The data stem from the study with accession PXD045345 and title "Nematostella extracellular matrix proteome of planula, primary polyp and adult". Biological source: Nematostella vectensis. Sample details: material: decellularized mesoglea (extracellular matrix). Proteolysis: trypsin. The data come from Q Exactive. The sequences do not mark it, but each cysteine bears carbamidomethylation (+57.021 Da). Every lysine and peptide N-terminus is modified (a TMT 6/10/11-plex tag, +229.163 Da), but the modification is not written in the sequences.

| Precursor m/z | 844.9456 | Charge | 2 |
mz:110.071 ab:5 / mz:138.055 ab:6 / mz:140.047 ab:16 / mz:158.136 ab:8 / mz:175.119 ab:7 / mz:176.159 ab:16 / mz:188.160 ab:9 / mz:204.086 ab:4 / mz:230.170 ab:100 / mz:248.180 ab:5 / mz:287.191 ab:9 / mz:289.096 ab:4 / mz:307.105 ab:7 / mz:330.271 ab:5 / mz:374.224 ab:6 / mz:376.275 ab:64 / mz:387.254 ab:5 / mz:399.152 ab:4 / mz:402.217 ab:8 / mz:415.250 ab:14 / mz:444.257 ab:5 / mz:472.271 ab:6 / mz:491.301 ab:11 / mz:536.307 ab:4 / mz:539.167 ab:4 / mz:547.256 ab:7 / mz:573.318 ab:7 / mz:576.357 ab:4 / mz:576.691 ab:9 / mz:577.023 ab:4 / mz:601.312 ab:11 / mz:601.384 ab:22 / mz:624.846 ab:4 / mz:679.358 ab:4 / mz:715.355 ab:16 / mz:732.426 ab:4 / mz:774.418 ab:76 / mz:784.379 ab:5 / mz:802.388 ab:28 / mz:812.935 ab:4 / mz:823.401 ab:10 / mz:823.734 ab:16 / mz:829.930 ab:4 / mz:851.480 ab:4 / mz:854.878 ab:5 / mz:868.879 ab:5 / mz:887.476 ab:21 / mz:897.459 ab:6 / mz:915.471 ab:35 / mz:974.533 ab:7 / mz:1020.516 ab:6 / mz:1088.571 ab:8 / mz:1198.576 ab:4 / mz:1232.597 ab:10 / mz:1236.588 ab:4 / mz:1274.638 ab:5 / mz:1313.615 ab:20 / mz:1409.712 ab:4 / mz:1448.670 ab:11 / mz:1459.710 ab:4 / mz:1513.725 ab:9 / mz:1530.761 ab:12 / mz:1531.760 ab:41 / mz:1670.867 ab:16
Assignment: GQGENSLPGEDK, probability 99%
Formula: C65[13C]8H119N17[15N]2O26; Monoisotopic mass: 1687.8783 Da; Intensity explained: 58%; Cleavages seen: 9 of 11; Protein: F5/8 type C domain-containing protein (NEMVEDRAFT_v1g240756, A7RUB8); Position in protein: 208-219; Species: Nematostella vectensis; Neutral mass: 1687.877 Da; Residues the ladder does not order: P8-E10
Assignments:
mz:110.071 ab:5 = none / mz:138.055 ab:6 = none / mz:140.047 ab:16 = none / mz:158.136 ab:8 = none / mz:175.119 ab:7 = none / mz:176.159 ab:16 = none / mz:188.160 ab:9 = none / mz:204.086 ab:4 = none / mz:230.170 ab:100 = tag ion / mz:248.180 ab:5 = none / mz:287.191 ab:9 = b1 / mz:289.096 ab:4 = none / mz:307.105 ab:7 = none / mz:330.271 ab:5 = none / mz:374.224 ab:6 = none / mz:376.275 ab:64 = y1 / mz:387.254 ab:5 = a2 / mz:399.152 ab:4 = internal PGED / mz:402.217 ab:8 = none / mz:415.250 ab:14 = b2 / mz:444.257 ab:5 = y6 2+ / mz:472.271 ab:6 = b3 / mz:491.301 ab:11 = y2 / mz:536.307 ab:4 = none / mz:539.167 ab:4 = none / mz:547.256 ab:7 = none / mz:573.318 ab:7 = a4 / mz:576.357 ab:4 = none / mz:576.691 ab:9 = none / mz:577.023 ab:4 = none / mz:601.312 ab:11 = b4 / mz:601.384 ab:22 = none / mz:624.846 ab:4 = none / mz:679.358 ab:4 = none / mz:715.355 ab:16 = b5 / mz:732.426 ab:4 = none / mz:774.418 ab:76 = y5 / mz:784.379 ab:5 = b6-H2O / mz:802.388 ab:28 = b6 / mz:812.935 ab:4 = none / mz:823.401 ab:10 = none / mz:823.734 ab:16 = none / mz:829.930 ab:4 = none / mz:851.480 ab:4 = none / mz:854.878 ab:5 = none / mz:868.879 ab:5 = none / mz:887.476 ab:21 = a7 / mz:897.459 ab:6 = b7-H2O / mz:915.471 ab:35 = b7 / mz:974.533 ab:7 = y7 / mz:1020.516 ab:6 = none / mz:1088.571 ab:8 = y8 / mz:1198.576 ab:4 = b10 / mz:1232.597 ab:10 = none / mz:1236.588 ab:4 = none / mz:1274.638 ab:5 = y10 / mz:1313.615 ab:20 = b11 / mz:1409.712 ab:4 = none / mz:1448.670 ab:11 = none / mz:1459.710 ab:4 = none / mz:1513.725 ab:9 = none / mz:1530.761 ab:12 = none / mz:1531.760 ab:41 = none / mz:1670.867 ab:16 = none